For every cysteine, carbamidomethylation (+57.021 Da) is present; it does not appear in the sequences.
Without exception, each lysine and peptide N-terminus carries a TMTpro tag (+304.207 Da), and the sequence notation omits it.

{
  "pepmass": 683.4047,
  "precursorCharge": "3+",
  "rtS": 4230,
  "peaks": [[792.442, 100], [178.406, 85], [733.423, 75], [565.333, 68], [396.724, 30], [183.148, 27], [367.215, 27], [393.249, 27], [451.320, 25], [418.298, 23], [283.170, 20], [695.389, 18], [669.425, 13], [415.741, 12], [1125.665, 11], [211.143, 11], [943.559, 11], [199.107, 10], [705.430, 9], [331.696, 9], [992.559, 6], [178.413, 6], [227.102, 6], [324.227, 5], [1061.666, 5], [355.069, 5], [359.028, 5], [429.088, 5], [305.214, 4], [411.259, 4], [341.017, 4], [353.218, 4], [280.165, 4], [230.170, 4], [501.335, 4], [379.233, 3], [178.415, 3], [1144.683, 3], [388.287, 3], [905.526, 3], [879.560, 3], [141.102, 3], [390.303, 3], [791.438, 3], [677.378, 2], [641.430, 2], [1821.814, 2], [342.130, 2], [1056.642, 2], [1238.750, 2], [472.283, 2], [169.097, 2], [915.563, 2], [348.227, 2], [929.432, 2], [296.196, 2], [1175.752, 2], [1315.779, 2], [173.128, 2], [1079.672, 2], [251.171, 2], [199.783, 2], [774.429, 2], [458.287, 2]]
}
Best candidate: LM[+15.9949]PAPLLSLPEDK [almost certain]
Elemental formula: C81[13C]14H160N16[15N]4O26S
Theoretical neutral mass: 2047.1884 Da
Precursor mass error: +1.9 ppm
Share of listed intensity explained: 66%
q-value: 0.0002
Protein's organism: Homo sapiens
Stretches of unproven order: P3-A4, P5-L6, E11-D12
Peak labels: 141.102 PA-CO internal, 169.097 PA internal, 183.148 PL-CO internal, 199.107 PE-CO internal, 211.143 PL internal, 227.102 PE internal, 305.214 intact tag, 324.227 PLL internal, 342.130 PED internal, 379.233 PAPL internal, 390.303 a1, 396.724 y4²⁺, 411.259 PLLS internal, 418.298 b1, 451.320 y1, 501.335 b2-CH4SO, 565.333 b2, 669.425 b4-CH4SO, 677.378 y3-H2O, 695.389 y3, 705.430 a4, 733.423 b4, 774.429 y4-H2O, 792.442 y4, 879.560 b6-CH4SO, 905.526 y5, 915.563 a6, 943.559 b6, 992.559 y6, 1056.642 b7, 1079.672 b8-CH4SO, 1125.665 b8-H2O, 1238.750 b9-H2O, 1315.779 y9

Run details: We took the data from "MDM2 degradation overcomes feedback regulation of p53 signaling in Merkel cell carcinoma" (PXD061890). The sample was obtained from Homo sapiens. The digestion used trypsin. Note that the data were acquired on Orbitrap Fusion Lumos with HCD fragmentation.